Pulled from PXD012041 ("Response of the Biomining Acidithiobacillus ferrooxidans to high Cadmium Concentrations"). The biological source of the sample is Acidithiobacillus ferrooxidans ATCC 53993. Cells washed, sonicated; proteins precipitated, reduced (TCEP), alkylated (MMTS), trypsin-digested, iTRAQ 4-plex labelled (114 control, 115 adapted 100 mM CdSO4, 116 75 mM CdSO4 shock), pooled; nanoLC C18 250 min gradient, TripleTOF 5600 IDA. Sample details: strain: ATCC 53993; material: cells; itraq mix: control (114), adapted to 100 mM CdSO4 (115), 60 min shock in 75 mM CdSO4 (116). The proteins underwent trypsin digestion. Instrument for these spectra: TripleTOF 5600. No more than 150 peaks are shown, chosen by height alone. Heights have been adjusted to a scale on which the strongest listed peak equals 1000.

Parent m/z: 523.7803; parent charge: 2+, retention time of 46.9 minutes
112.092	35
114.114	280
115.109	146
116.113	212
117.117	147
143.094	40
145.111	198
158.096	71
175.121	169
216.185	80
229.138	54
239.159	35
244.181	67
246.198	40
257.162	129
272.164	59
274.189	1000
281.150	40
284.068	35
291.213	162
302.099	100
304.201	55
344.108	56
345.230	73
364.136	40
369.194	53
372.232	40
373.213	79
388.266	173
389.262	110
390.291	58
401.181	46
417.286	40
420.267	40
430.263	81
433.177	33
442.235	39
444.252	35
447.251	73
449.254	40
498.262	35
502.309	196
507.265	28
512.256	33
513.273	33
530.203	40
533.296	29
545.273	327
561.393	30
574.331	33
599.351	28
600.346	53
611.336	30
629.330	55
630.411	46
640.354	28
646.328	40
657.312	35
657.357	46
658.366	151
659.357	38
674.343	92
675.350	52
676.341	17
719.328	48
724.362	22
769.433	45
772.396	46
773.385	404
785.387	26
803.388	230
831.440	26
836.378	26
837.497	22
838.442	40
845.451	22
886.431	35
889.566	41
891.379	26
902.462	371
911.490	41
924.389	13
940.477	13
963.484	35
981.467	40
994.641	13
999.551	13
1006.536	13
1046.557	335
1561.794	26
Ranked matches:
* [iTRAQ4plex]-VEGDLDVR: almost certain, 99%
Molecular formula: C41[13C]3H75N12[15N]O16
Precursor error: -6.2 ppm
Intensity explained: 55%
Backbone bonds with an ion: 6 of 7
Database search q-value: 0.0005
Species: Acidithiobacillus ferrooxidans
Order not shown by the fragments: G3-D4
Fragment ions: y2 at 274.189, b6 at 773.385, b4 at 545.273, tag reporter at 114.114, y7 at 803.388, tag reporter at 116.113, tag ion at 145.111, y4 at 502.309, y1 at 175.121, b5 at 658.366, tag reporter at 117.117, tag reporter at 115.109, y2-17 at 257.162, internal EGD at 302.099, y6 at 674.343, a1 at 216.185, a2 at 345.230, y1-17 at 158.096, b1 at 244.181, y6 13C at 675.350, y6-17 at 657.312, b5-18 at 640.354, y7-18 at 785.387